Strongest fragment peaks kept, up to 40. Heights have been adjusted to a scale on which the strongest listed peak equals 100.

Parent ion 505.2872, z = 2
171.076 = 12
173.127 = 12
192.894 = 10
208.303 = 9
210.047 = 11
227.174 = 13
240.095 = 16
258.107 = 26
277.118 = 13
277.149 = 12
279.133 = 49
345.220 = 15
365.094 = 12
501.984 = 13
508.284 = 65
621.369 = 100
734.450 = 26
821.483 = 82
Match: STSLLYLGR
Est. probability: 0.99
Elemental formula: C45H76N12O14
Calculated monoisotopic mass: 1008.5604 Da
Matched intensity: 68%
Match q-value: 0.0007
Organism: Homo sapiens
Observed mass: 1008.560 Da
Residues whose order the peaks leave open: S1-T2, L7-R9
Assigned peaks:
y3 345.220
y4 508.284
y5 621.369
y6 734.450
y7 821.483
b2-H2O 171.076
b3-H2O 258.107
internal LL 227.174

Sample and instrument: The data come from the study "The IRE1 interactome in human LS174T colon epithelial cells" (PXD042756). The origin of the sample is Homo sapiens. Recorded for this sample: strain: LS174T; material: colon epithelial cell line. Proteins were cut into peptides with trypsin. Spectra from Q Exactive. Fragments with a clear isotope pattern were recalculated as singly charged ions.